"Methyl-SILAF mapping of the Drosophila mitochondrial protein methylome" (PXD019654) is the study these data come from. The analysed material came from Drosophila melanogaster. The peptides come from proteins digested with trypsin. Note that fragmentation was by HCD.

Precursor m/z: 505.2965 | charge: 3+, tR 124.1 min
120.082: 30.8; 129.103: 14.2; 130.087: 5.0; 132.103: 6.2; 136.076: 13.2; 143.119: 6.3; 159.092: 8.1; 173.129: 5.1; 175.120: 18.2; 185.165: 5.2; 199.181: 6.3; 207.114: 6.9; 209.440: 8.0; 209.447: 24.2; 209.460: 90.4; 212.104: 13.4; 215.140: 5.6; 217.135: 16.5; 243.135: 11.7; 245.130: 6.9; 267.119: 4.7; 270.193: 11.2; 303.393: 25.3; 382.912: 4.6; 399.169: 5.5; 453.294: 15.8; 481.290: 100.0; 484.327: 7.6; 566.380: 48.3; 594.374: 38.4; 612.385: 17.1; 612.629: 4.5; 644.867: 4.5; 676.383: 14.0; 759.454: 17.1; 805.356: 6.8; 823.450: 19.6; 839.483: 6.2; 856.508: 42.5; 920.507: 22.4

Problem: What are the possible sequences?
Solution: RIPNIPFQM(ox)LLR
Posterior probability: 0.99
Also possible: none in contention

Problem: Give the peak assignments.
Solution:
120.082: imm F
175.120: y1
270.193: b2
453.294: a4
481.290: b4
484.327: y4-CH4SO
566.380: a5
594.374: b5
612.385: y5-CH4SO
676.383: y5
759.454: y6-CH4SO
823.450: y6
856.508: y7-CH4SO
920.507: y7

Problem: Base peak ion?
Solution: That's b4 at m/z 481.290, in other words the first 4 residues (RIPN), charge 1+.

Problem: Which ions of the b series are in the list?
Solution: b2, b4 and b5.